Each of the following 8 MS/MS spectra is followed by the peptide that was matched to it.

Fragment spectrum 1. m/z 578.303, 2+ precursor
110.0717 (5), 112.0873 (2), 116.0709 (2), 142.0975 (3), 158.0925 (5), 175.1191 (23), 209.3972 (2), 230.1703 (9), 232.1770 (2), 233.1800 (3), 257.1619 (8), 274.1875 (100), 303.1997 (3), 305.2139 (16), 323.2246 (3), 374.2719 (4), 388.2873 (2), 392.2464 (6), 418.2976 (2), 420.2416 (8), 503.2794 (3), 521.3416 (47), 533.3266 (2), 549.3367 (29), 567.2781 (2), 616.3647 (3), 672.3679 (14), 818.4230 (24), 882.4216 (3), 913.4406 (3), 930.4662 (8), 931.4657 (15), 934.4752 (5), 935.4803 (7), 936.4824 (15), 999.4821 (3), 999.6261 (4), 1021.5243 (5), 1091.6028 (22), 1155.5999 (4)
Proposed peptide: [TMTpro]-DM[Oxidation]LSDVR (0.98)
PTMs: a TMTpro tag on the N-terminus and oxidation on M2 | Calculated monoisotopic mass: 1154.5926 Da | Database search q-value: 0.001 | Protein: Epidermal growth factor receptor substrate 15-like 1 (EPS15L1, Q9UBC2) | Stretches of unproven order: L3-D5
What each peak is:
110.0717 5 unassigned
112.0873 2 immonium R-NH3
116.0709 2 unassigned
142.0975 3 unassigned
158.0925 5 y1-NH3
175.1191 23 y1
209.3972 2 unassigned
230.1703 9 unassigned
232.1770 2 unassigned
233.1800 3 unassigned
257.1619 8 y2-NH3
274.1875 100 y2
303.1997 3 unassigned
305.2139 16 intact tag
323.2246 3 unassigned
374.2719 4 unassigned
388.2873 2 unassigned
392.2464 6 a1
418.2976 2 unassigned
420.2416 8 b1
503.2794 3 b2-CH4SO
521.3416 47 unassigned
533.3266 2 unassigned
549.3367 29 unassigned
567.2781 2 b2
616.3647 3 b3-CH4SO
672.3679 14 y6-CH4SO
818.4230 24 b5-CH4SO
882.4216 3 b5
913.4406 3 unassigned
930.4662 8 unassigned
931.4657 15 unassigned
934.4752 5 unassigned
935.4803 7 unassigned
936.4824 15 unassigned
999.4821 3 unassigned
999.6261 4 unassigned
1021.5243 5 unassigned
1091.6028 22 unassigned
1155.5999 4 prec

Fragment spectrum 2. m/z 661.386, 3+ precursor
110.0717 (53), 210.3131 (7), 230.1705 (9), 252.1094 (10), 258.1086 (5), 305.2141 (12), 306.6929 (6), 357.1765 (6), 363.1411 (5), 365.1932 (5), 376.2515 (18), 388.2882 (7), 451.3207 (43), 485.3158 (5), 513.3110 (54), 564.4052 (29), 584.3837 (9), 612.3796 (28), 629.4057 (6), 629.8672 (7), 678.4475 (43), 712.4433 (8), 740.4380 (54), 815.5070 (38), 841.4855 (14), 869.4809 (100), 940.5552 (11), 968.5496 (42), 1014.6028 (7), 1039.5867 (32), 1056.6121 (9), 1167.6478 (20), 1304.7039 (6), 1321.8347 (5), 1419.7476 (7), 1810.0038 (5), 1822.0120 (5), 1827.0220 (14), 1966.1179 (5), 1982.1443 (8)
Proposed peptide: [TMTpro]-AHVQEVAQHNLK[TMTpro] (0.99)
PTMs: a TMTpro tag on the N-terminus and a TMTpro tag on K12 | Calculated monoisotopic mass: 1981.1354 Da | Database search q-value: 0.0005 | Protein: Kinectin (KTN1, Q86UP2) | Stretches of unproven order: none
What each peak is:
110.0717 53 immonium H
210.3131 7 unassigned
230.1705 9 unassigned
252.1094 10 int. HN
258.1086 5 int. QE
305.2141 12 intact tag
306.6929 6 b3^2+
357.1765 6 int. VQE
363.1411 5 unassigned
365.1932 5 int. HVQ
376.2515 18 b1
388.2882 7 unassigned
451.3207 43 y1
485.3158 5 a2
513.3110 54 b2
564.4052 29 y2
584.3837 9 a3
612.3796 28 b3
629.4057 6 unassigned
629.8672 7 unassigned
678.4475 43 y3
712.4433 8 a4
740.4380 54 b4
815.5070 38 y4
841.4855 14 a5
869.4809 100 b5
940.5552 11 a6
968.5496 42 b6
1014.6028 7 y6
1039.5867 32 b7
1056.6121 9 unassigned
1167.6478 20 b8
1304.7039 6 b9
1321.8347 5 unassigned
1419.7476 7 unassigned
1810.0038 5 unassigned
1822.0120 5 unassigned
1827.0220 14 unassigned
1966.1179 5 unassigned
1982.1443 8 prec

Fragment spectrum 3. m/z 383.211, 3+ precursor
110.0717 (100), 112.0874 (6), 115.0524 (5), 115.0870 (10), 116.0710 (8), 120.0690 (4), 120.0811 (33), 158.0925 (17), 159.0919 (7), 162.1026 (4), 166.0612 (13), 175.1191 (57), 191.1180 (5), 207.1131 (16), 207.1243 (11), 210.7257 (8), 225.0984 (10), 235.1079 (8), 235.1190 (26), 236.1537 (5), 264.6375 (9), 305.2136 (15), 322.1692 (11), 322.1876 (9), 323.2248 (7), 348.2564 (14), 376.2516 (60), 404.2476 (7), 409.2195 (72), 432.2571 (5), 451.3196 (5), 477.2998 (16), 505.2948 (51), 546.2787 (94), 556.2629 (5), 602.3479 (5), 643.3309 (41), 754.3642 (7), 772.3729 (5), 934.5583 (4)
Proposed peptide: [TMTpro]-AEPHSFR (0.99)
PTMs: a TMTpro tag on the N-terminus | Calculated monoisotopic mass: 1146.6106 Da | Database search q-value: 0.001 | Protein: Tensin-2 (TNS2, Q63HR2) | Stretches of unproven order: none
What each peak is:
110.0717 100 immonium H
112.0874 6 immonium R-NH3
115.0524 5 unassigned
115.0870 10 unassigned
116.0710 8 unassigned
120.0690 4 unassigned
120.0811 33 immonium F
158.0925 17 y1-NH3
159.0919 7 unassigned
162.1026 4 unassigned
166.0612 13 unassigned
175.1191 57 y1
191.1180 5 unassigned
207.1131 16 int. SF-CO
207.1243 11 int. PH-CO
210.7257 8 unassigned
225.0984 10 int. HS
235.1079 8 int. SF
235.1190 26 int. PH
236.1537 5 unassigned
264.6375 9 y4-H2O^2+
305.2136 15 intact tag
322.1692 11 y5^2+
322.1876 9 y2
323.2248 7 unassigned
348.2564 14 a1
376.2516 60 b1
404.2476 7 unassigned
409.2195 72 y3
432.2571 5 unassigned
451.3196 5 unassigned
477.2998 16 a2
505.2948 51 b2
546.2787 94 y4
556.2629 5 unassigned
602.3479 5 b3
643.3309 41 y5
754.3642 7 y6-H2O
772.3729 5 y6
934.5583 4 unassigned

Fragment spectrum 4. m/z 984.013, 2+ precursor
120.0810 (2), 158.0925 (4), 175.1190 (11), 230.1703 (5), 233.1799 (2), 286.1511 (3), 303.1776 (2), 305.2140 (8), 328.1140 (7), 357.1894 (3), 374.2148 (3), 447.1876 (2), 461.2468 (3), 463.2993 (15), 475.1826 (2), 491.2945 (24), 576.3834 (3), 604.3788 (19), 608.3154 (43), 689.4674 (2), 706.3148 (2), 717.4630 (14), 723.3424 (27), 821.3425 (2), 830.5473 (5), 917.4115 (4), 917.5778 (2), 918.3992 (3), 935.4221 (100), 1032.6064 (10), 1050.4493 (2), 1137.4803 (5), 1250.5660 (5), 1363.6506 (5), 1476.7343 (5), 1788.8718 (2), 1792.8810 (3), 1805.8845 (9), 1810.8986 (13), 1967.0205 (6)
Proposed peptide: [TMTpro]-WLLLSDPDDFSAGAR (0.99)
PTMs: a TMTpro tag on the N-terminus | Calculated monoisotopic mass: 1966.0121 Da | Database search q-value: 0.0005 | Protein: Dysferlin (DYSF, O75923) | Stretches of unproven order: P7-D8, G13-A14
What each peak is:
120.0810 2 immonium F
158.0925 4 y1-NH3
175.1190 11 y1
230.1703 5 unassigned
233.1799 2 unassigned
286.1511 3 y3-NH3
303.1776 2 y3
305.2140 8 intact tag
328.1140 7 int. DPD
357.1894 3 y4-NH3
374.2148 3 y4
447.1876 2 unassigned
461.2468 3 y5
463.2993 15 a1
475.1826 2 int. PDDF
491.2945 24 b1
576.3834 3 a2
604.3788 19 b2
608.3154 43 y6
689.4674 2 a3
706.3148 2 y7-NH3
717.4630 14 b3
723.3424 27 y7
821.3425 2 y8-NH3
830.5473 5 b4
917.4115 4 y9-H2O
917.5778 2 b5
918.3992 3 y9-NH3
935.4221 100 y9
1032.6064 10 b6
1050.4493 2 y10
1137.4803 5 y11
1250.5660 5 y12
1363.6506 5 y13
1476.7343 5 y14
1788.8718 2 unassigned
1792.8810 3 unassigned
1805.8845 9 unassigned
1810.8986 13 unassigned
1967.0205 6 prec

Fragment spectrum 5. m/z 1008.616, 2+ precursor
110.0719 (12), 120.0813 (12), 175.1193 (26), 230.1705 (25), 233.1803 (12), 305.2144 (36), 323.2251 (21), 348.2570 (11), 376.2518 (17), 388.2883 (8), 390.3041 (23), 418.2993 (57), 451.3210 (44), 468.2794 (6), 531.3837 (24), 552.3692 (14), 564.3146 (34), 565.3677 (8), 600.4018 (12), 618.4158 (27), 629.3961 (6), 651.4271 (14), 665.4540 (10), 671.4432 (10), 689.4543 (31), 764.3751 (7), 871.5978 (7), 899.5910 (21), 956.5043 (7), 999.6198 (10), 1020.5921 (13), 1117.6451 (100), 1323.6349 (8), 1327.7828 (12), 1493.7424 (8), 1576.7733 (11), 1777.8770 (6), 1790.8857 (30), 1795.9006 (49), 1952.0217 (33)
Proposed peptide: [TMTpro]-IISAPLPPEELTK[TMTpro] (0.99)
PTMs: a TMTpro tag on the N-terminus and a TMTpro tag on K13 | Calculated monoisotopic mass: 2015.2164 Da | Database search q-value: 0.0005 | Protein: Phosphorylase b kinase regulatory subunit alpha, liver isoform (PHKA2, P46019) | Stretches of unproven order: P5-L6, P8-E10
What each peak is:
110.0719 12 unassigned
120.0813 12 unassigned
175.1193 26 unassigned
230.1705 25 unassigned
233.1803 12 unassigned
305.2144 36 intact tag
323.2251 21 unassigned
348.2570 11 unassigned
376.2518 17 unassigned
388.2883 8 unassigned
390.3041 23 a1
418.2993 57 b1
451.3210 44 y1
468.2794 6 unassigned
531.3837 24 b2
552.3692 14 y2
564.3146 34 unassigned
565.3677 8 unassigned
600.4018 12 b3-H2O
618.4158 27 b3
629.3961 6 unassigned
651.4271 14 unassigned
665.4540 10 y3
671.4432 10 b4-H2O
689.4543 31 b4
764.3751 7 unassigned
871.5978 7 a6
899.5910 21 b6
956.5043 7 unassigned
999.6198 10 prec-H2O^2+
1020.5921 13 y6
1117.6451 100 y7
1323.6349 8 unassigned
1327.7828 12 y9
1493.7424 8 unassigned
1576.7733 11 unassigned
1777.8770 6 unassigned
1790.8857 30 unassigned
1795.9006 49 unassigned
1952.0217 33 unassigned

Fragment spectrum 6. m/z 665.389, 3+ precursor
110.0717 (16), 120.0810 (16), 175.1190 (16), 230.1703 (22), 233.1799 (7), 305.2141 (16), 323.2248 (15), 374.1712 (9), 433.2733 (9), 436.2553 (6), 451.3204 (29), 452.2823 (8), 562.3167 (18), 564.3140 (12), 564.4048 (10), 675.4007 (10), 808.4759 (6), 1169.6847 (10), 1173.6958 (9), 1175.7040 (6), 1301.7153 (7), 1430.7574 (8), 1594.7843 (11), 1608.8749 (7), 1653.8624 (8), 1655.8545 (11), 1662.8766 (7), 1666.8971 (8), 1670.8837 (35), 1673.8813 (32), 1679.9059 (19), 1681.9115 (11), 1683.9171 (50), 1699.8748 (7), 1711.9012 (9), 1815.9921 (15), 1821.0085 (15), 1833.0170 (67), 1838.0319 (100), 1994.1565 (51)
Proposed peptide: [TMTpro]-QELQNLRDEIK[TMTpro] (0.90)
PTMs: a TMTpro tag on the N-terminus and a TMTpro tag on K11 | Calculated monoisotopic mass: 1993.1453 Da | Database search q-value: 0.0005 | Protein: Syntaxin-4 (STX4, Q12846) | Stretches of unproven order: Q4-R7
What each peak is:
110.0717 16 unassigned
120.0810 16 unassigned
175.1190 16 unassigned
230.1703 22 unassigned
233.1799 7 unassigned
305.2141 16 intact tag
323.2248 15 unassigned
374.1712 9 unassigned
433.2733 9 b1
436.2553 6 unassigned
451.3204 29 y1
452.2823 8 unassigned
562.3167 18 b2
564.3140 12 unassigned
564.4048 10 y2
675.4007 10 b3
808.4759 6 y4
1169.6847 10 unassigned
1173.6958 9 y7-H2O
1175.7040 6 unassigned
1301.7153 7 b8
1430.7574 8 b9
1594.7843 11 unassigned
1608.8749 7 unassigned
1653.8624 8 unassigned
1655.8545 11 unassigned
1662.8766 7 unassigned
1666.8971 8 unassigned
1670.8837 35 unassigned
1673.8813 32 unassigned
1679.9059 19 unassigned
1681.9115 11 unassigned
1683.9171 50 unassigned
1699.8748 7 unassigned
1711.9012 9 unassigned
1815.9921 15 unassigned
1821.0085 15 unassigned
1833.0170 67 unassigned
1838.0319 100 unassigned
1994.1565 51 prec

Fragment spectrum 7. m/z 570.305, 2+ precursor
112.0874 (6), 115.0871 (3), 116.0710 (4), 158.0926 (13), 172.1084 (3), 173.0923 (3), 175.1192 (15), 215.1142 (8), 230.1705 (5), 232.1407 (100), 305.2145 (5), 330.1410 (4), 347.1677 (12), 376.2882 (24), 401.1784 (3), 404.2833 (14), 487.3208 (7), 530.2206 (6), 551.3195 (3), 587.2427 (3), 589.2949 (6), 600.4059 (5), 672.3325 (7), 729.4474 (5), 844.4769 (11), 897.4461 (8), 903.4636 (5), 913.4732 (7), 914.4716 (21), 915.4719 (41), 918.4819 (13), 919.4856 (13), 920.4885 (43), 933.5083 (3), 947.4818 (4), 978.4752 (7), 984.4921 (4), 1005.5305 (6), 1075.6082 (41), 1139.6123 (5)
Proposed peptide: [TMTpro]-VM[Oxidation]LEDGR (0.99)
PTMs: a TMTpro tag on the N-terminus and oxidation on M2 | Calculated monoisotopic mass: 1138.5977 Da | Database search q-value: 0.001 | Protein: Polyadenylate-binding protein 4 (PABPC4, Q13310) | Stretches of unproven order: L3-E4
What each peak is:
112.0874 6 immonium R-NH3
115.0871 3 unassigned
116.0710 4 unassigned
158.0926 13 y1-NH3
172.1084 3 unassigned
173.0923 3 unassigned
175.1192 15 y1
215.1142 8 y2-NH3
230.1705 5 unassigned
232.1407 100 y2
305.2145 5 intact tag
330.1410 4 y3-NH3
347.1677 12 y3
376.2882 24 a1
401.1784 3 unassigned
404.2833 14 b1
487.3208 7 b2-CH4SO
530.2206 6 unassigned
551.3195 3 b2
587.2427 3 unassigned
589.2949 6 y5
600.4059 5 b3-CH4SO
672.3325 7 y6-CH4SO
729.4474 5 b4-CH4SO
844.4769 11 b5-CH4SO
897.4461 8 unassigned
903.4636 5 unassigned
913.4732 7 unassigned
914.4716 21 unassigned
915.4719 41 unassigned
918.4819 13 unassigned
919.4856 13 unassigned
920.4885 43 unassigned
933.5083 3 unassigned
947.4818 4 b6-H2O
978.4752 7 unassigned
984.4921 4 unassigned
1005.5305 6 unassigned
1075.6082 41 unassigned
1139.6123 5 prec

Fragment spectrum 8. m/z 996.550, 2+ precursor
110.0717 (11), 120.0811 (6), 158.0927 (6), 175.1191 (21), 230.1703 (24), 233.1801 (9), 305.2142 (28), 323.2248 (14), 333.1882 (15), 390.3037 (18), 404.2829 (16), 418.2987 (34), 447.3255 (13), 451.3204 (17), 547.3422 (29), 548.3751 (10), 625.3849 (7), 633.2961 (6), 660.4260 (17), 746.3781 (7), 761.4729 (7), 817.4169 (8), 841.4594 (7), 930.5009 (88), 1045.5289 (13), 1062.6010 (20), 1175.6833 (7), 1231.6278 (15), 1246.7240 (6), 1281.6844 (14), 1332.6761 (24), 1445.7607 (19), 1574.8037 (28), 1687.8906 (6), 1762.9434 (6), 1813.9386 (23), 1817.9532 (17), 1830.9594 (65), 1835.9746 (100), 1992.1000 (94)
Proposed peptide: [TMTpro]-IEITSVDLALGNETGR (0.99)
PTMs: a TMTpro tag on the N-terminus | Calculated monoisotopic mass: 1991.0860 Da | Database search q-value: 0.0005 | Protein: Trafficking protein particle complex subunit 11 (TRAPPC11, Q7Z392) | Stretches of unproven order: S5-V6, G11-E13, T14-G15
What each peak is:
110.0717 11 unassigned
120.0811 6 unassigned
158.0927 6 y1-NH3
175.1191 21 y1
230.1703 24 unassigned
233.1801 9 unassigned
305.2142 28 intact tag
323.2248 14 unassigned
333.1882 15 y3
390.3037 18 a1
404.2829 16 unassigned
418.2987 34 b1
447.3255 13 unassigned
451.3204 17 unassigned
547.3422 29 b2
548.3751 10 unassigned
625.3849 7 unassigned
633.2961 6 y6
660.4260 17 b3
746.3781 7 y7
761.4729 7 b4
817.4169 8 y8
841.4594 7 unassigned
930.5009 88 y9
1045.5289 13 y10
1062.6010 20 b7
1175.6833 7 b8
1231.6278 15 y12
1246.7240 6 b9
1281.6844 14 unassigned
1332.6761 24 y13
1445.7607 19 y14
1574.8037 28 y15
1687.8906 6 unassigned
1762.9434 6 unassigned
1813.9386 23 unassigned
1817.9532 17 unassigned
1830.9594 65 unassigned
1835.9746 100 unassigned
1992.1000 94 prec

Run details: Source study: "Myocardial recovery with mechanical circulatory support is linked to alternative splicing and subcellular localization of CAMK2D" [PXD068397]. The biological source of the sample is Homo sapiens. Proteolysis was carried out with trypsin. Measurements were performed with Q Exactive HF-X as the instrument. Fragment peaks have been charge-reduced to 1+ wherever their charge could be determined.